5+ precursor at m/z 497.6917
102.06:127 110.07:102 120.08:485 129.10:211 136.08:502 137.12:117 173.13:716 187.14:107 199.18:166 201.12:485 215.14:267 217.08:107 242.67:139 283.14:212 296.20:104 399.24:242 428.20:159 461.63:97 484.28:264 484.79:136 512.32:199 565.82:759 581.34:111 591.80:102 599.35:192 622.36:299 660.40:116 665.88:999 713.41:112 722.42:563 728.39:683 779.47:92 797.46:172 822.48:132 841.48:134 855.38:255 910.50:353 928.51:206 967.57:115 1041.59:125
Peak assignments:
mz,ion
102.06,imm(E)
110.07,imm(H)
129.10,y1-H2O
136.08,imm(Y)
173.13,LS-CO internal
201.12,LS internal
217.08,SE internal
399.24,b3
484.28,y8 2+
512.32,b4
565.82,y9 2+
581.34,b5-H2O
599.35,b5
622.36,y10 2+
660.40,y5
665.88,y11 2+
713.41,y12-H2O 2+
722.42,y12 2+
728.39,b6
797.46,y6
822.48,y14 2+
841.48,b7
910.50,b8-H2O
928.51,b8
967.57,y8
1041.59,b9
ID: LRELSELSLLSLYGIHKQKEK (99%)
Modifications: none; Elemental formula: C112H190N30O33; Calculated monoisotopic mass: 2483.4112 Da; Error: +4.4 ppm; Matched intensity: 77%; Cleavages seen: 13 of 20; Source protein: Prostatic acid phosphatase (ACP3, P15309); Protein positions: 235-255; Organism: Homo sapiens

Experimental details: This one is from Homo sapiens. Sample details: material: prostate tissue, FFPE radical prostatectomy; extract: whole cell protein extract, FASP digest; method: super-SILAC spike-in, SAX fractionation, Q Exactive. The proteins underwent trypsin digestion. Ions fragmented via HCD.